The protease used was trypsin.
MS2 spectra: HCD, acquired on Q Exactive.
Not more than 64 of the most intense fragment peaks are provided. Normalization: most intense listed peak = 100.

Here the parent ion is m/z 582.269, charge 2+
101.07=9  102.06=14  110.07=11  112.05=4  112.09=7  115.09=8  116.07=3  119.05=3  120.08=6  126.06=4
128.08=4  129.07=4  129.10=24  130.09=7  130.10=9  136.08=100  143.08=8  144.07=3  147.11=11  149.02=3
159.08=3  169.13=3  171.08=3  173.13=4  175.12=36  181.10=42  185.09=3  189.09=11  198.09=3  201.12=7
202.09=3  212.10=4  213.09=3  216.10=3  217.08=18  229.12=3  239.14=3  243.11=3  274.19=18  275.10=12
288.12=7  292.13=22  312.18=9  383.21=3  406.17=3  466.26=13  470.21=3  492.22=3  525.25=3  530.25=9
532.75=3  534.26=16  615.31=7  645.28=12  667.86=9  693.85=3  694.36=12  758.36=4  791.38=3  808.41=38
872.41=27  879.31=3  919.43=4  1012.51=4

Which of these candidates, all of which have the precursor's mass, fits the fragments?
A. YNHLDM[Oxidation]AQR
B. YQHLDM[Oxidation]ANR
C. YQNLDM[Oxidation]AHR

Answer: C
The matched b and y ions number 1 for A, 3 for B and 9 for C.

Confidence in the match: 0.99
Fragment ions: {"imm Q": 101.07, "imm H": 110.07, "imm R-17": 112.09, "imm Y": 136.08, "y1": 175.12, "b2-17": 275.10, "b2": 292.13, "y2": 312.18, "y3": 383.21, "b3": 406.17, "y4-64": 466.26, "y8-17(2+)": 492.22, "y4": 530.25, "y5": 645.28, "y6-64": 694.36, "y6": 758.36, "y7-64": 808.41, "y7": 872.41}